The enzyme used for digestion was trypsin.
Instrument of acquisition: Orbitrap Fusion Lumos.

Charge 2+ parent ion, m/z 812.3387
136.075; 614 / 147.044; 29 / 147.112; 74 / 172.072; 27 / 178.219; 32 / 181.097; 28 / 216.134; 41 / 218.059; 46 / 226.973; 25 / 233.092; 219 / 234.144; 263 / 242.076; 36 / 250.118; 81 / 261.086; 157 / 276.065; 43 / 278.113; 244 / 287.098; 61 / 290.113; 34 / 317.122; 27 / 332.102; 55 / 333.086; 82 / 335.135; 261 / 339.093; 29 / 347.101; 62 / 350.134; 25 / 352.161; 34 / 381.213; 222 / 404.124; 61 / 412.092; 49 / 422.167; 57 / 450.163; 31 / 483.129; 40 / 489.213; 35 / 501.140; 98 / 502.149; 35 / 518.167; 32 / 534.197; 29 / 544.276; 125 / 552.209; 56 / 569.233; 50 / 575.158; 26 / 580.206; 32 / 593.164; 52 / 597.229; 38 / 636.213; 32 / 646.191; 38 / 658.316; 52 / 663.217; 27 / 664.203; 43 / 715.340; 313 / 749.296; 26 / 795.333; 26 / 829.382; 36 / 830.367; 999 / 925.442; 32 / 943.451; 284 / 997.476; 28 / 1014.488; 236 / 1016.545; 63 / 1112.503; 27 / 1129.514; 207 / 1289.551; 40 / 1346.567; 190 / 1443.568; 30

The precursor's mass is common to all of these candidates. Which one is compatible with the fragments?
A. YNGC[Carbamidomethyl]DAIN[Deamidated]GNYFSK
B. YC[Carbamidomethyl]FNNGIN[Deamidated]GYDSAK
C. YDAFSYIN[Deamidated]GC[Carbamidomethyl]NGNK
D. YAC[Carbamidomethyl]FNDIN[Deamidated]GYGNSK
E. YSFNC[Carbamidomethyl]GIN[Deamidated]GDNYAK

Result: A, YNGC[Carbamidomethyl]DAIN[Deamidated]GNYFSK.

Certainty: very strong, 99%
Marked peaks: 136.075 (immonium Y) | 147.112 (y1) | 172.072 (internal-NG) | 216.134 (y2-H2O) | 218.059 (internal-GC[Carbamidomethyl]) | 234.144 (y2) | 250.118 (a2) | 261.086 (b2-NH3) | 276.065 (internal-C[Carbamidomethyl]D) | 278.113 (b2) | 287.098 (internal-N[Deamidated]GN) | 317.122 (b3-H2O) | 332.102 (internal-NGC[Carbamidomethyl]) | 333.086 (internal-GC[Carbamidomethyl]D) | 335.135 (b3) | 347.101 (internal-C[Carbamidomethyl]DA) | 381.213 (y3) | 404.124 (internal-GC[Carbamidomethyl]DA) | 450.163 (internal-N[Deamidated]GNY) | 544.276 (y4) | 593.164 (b5-NH3) | 658.316 (y5) | 663.217 (b6-H2O) | 664.203 (b6-NH3) | 715.340 (y6) | 830.367 (y7) | 925.442 (y8-H2O) | 943.451 (y8) | 1014.488 (y9) | 1129.514 (y10) | 1289.551 (y11) | 1346.567 (y12)